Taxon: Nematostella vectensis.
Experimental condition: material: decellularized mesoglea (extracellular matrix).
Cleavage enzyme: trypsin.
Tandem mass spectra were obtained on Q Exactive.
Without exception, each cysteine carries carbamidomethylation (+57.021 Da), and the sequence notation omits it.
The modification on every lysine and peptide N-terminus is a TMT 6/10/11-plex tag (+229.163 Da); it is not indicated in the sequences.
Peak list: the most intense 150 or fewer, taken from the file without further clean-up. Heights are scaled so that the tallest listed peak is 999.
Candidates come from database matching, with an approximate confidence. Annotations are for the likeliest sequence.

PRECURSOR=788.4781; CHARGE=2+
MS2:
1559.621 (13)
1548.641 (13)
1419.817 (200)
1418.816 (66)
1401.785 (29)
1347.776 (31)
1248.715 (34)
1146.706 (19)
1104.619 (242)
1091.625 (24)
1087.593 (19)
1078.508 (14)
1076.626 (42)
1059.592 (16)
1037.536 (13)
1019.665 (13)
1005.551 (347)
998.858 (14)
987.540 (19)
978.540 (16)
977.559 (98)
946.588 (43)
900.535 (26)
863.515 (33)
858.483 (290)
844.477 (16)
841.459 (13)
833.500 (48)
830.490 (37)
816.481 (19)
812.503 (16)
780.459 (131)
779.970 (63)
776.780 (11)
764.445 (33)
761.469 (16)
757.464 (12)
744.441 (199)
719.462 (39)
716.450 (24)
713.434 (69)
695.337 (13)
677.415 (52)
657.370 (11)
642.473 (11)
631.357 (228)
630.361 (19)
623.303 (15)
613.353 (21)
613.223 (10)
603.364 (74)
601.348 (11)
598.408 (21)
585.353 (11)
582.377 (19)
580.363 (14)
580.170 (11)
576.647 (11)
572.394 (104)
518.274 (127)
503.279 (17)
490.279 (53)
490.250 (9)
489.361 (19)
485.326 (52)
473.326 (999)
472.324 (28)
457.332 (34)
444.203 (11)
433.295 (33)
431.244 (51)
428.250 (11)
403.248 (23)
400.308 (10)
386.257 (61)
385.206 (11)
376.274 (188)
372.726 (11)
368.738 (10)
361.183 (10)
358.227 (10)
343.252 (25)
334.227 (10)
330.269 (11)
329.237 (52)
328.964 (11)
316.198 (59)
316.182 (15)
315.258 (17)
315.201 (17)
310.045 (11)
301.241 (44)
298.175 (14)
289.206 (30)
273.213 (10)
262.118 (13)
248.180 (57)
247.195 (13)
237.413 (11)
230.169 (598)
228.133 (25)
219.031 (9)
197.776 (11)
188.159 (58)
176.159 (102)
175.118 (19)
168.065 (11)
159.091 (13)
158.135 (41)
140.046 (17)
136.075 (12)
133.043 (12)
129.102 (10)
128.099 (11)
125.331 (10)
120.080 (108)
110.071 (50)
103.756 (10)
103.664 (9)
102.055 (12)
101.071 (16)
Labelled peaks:
120.08 imm(F)
230.17 cleaved tag
301.24 a1
329.24 b1
376.27 y1
386.26 b2
433.30 y2
457.33 a3
485.33 b3
580.36 y3
598.41 b4
677.42 y4
713.43 b5
764.45 y5
812.50 b6
863.52 y6
978.54 y7
1091.63 y8
First choice: VGVIDVSPFGK, 0.90
PTMs: only the fixed ones
Chemical formula: C68[13C]8H124N14[15N]2O19
Error: -1.3 ppm
Explained intensity: 22%
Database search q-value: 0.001
Taxon: Nematostella vectensis
Order not shown by the fragments: none